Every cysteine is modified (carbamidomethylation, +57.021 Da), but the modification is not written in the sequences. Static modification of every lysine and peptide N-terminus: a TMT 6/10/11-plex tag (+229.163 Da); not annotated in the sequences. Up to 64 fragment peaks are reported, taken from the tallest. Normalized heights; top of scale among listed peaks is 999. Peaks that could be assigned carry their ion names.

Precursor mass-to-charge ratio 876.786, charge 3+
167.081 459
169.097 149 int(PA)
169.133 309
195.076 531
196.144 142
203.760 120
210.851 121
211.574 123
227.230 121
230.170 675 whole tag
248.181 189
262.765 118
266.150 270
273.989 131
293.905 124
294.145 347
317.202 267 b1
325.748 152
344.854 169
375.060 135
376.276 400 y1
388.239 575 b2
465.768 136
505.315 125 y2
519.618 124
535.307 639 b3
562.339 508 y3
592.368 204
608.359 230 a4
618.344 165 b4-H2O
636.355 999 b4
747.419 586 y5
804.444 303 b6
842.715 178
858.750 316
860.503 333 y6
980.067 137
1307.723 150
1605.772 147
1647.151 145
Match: SAFTPAT[Phospho]ATGSSPSPVLGQGEK - 30%; SAFTPATATGSS[Phospho]PSPVLGQGEK - 25%; SAFTPATATGSSPS[Phospho]PVLGQGEK - 20%; SAFTPATAT[Phospho]GSSPSPVLGQGEK - 10%
Too few site-determining ions to place the modification firmly.
Protein match: Intersectin-1 (ITSN1, Q15811) | Measured neutral mass: 2627.336 Da

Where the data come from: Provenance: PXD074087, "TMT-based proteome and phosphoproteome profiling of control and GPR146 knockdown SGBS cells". The material is from Homo sapiens. The sample: strain: SGBS; material: preadipocyte cells; extract: TiO2-enriched phosphopeptides; multiplexed conditions: control and GPR146 knockdown, 3 replicates each. Enzyme: trypsin. Spectra were acquired by HCD fragmentation; the instrument was Orbitrap Fusion Lumos.